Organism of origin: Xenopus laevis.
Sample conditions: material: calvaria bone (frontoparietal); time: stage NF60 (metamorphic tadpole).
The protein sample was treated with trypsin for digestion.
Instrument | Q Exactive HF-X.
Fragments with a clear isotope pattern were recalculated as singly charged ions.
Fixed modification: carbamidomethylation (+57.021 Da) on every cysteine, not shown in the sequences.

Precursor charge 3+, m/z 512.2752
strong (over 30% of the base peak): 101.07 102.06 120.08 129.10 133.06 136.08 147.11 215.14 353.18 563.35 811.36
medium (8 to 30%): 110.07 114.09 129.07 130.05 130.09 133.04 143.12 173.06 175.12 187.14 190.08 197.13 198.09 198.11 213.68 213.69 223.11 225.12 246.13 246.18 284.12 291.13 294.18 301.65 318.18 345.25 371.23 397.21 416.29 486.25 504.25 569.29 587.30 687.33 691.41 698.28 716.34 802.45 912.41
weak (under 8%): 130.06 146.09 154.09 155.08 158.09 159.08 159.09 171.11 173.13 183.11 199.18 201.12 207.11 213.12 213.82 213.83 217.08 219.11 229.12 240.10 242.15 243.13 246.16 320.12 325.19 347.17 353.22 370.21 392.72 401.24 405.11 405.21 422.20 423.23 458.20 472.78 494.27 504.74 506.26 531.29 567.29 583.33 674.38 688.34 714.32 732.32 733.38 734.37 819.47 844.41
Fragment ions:
147.11,y1 +K
246.18,y2 +V
345.25,y3 +V
173.13,y3^2+
416.29,y4 +A
563.35,y5 +F
691.41,y6 +Q
819.47,y7 +Q
371.23,b3 +KLE
486.25,b4 +D
587.30,b5 +T
716.34,b6 +E
844.41,b7 +Q
129.10,y1-H2O
130.09,y1-NH3
674.38,y6-NH3
802.45,y7-NH3
353.22,b3-H2O
569.29,b5-H2O
318.18,FAV internal
347.17,QFA internal
101.07,imm. Q
102.06,imm. E
120.08,imm. F
ID: KLEDTEQQFAVVK (0.99)
Chemical formula: C68H111N17O23; Calculated mass: 1533.8039 Da; Explained intensity: 37%; Cleavages seen: 10 of 12; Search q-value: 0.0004; Observed mass: 1533.804 Da; Order not shown by the fragments: K1-E3